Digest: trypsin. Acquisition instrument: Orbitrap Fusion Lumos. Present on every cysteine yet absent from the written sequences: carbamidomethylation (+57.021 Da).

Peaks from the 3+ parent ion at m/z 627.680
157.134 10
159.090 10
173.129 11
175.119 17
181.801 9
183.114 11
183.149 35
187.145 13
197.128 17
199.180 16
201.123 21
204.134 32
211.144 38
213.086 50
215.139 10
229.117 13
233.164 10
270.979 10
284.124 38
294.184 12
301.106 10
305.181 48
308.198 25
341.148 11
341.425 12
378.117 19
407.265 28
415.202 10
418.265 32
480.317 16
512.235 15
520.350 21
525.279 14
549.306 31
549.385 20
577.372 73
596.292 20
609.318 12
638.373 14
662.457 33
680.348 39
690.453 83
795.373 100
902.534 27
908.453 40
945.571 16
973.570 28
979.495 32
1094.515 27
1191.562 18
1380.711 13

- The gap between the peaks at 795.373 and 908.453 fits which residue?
  The gap comes to 113.080. The residue that fits is leucine or isoleucine (L/I), residue mass 113.084.

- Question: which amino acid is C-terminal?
  Lysine, symbol K.

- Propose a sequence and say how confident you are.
  LPPLVGLPDALDMMLTGK (very strong)

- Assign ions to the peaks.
  183.149 -> a2+ | 187.145 -> internal LT-CO | 197.128 -> internal LT-H2O | 201.123 -> y4-NH3++ | 204.134 -> y2+ | 211.144 -> b2+ | 213.086 -> internal PD | 215.139 -> internal LT | 229.117 -> internal LD | 284.124 -> internal PDA | 305.181 -> y3+ | 308.198 -> b3+ | 378.117 -> internal DMM | 407.265 -> internal PPLV | 418.265 -> y4+ | 480.317 -> internal PLVGL | 512.235 -> internal PDALD | 520.350 -> b5+ | 525.279 -> y15+++ | 549.306 -> y5+ | 577.372 -> b6+ | 596.292 -> y11++ | 662.457 -> a7+ | 680.348 -> y6+ | 690.453 -> b7+ | 795.373 -> y7+ | 902.534 -> b9+ | 908.453 -> y8+ | 945.571 -> a10+ | 973.570 -> b10+ | 979.495 -> y9+ | 1094.515 -> y10+